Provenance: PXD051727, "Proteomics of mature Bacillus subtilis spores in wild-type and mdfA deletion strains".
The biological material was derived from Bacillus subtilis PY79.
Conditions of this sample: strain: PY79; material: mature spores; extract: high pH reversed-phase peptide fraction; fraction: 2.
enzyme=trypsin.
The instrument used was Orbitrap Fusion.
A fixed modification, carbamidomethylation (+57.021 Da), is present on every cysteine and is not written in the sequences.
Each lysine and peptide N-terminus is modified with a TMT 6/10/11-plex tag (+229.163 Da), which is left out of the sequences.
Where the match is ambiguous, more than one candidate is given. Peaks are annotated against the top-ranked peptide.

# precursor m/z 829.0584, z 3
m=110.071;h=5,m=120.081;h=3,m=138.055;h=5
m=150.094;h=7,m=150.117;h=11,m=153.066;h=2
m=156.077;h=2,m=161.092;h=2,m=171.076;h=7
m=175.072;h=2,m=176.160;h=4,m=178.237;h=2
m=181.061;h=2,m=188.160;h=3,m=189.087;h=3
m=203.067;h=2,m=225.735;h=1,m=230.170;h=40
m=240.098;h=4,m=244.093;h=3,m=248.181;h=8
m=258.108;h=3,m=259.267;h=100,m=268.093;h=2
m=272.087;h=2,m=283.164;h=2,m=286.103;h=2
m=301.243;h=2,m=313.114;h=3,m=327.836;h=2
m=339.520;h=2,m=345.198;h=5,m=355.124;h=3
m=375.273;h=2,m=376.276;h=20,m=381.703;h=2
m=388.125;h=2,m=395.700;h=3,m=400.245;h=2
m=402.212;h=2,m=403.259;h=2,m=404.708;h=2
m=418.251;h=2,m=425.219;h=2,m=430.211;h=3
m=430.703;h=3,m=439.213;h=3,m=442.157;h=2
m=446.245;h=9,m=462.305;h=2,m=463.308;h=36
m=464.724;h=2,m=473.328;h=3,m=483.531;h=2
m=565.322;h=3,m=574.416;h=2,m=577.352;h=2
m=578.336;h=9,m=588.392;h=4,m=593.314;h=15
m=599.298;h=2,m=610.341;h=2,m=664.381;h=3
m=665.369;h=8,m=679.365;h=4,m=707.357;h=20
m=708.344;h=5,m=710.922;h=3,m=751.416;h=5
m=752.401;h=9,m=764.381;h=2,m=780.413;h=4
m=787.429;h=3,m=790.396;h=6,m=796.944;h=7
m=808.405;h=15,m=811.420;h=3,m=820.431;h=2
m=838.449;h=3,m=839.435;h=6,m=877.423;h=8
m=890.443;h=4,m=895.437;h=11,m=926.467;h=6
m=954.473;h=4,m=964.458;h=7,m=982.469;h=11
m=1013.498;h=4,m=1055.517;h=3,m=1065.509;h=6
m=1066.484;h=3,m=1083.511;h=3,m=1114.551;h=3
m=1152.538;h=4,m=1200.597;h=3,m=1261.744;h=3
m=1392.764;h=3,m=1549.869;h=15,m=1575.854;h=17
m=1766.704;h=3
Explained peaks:
376.276 y1 +K
463.308 y2 +S
578.336 y3 +N[Deamidated]
665.369 y4 +S
752.401 y5 +S
839.435 y6 +S
926.467 y7 +S
1013.498 y8 +S
1114.551 y9 +T
345.198 b1 +D
446.245 b2 +T
593.314 b3 +F
707.357 b4 +N
808.405 b5 +T
895.437 b6 +S
982.469 b7 +S
1083.511 b8 +T
790.396 b5-H2O
877.423 b6-H2O
964.458 b7-H2O
1065.509 b8-H2O
1066.484 b8-NH3
1152.538 b9-H2O
418.251 a2
565.322 a3
679.365 a4
780.413 a5
954.473 a7
1055.517 a8
120.081 imm(F)
230.170 cleaved tag
Possible peptides:
* DTFNTSSTSNSTSSSSSN[Deamidated]SK (confident, 98%)
Molecular formula: C93[13C]8H163N25[15N]2O45 | Error: +1.1 ppm | Cleavages seen: 17 of 19 | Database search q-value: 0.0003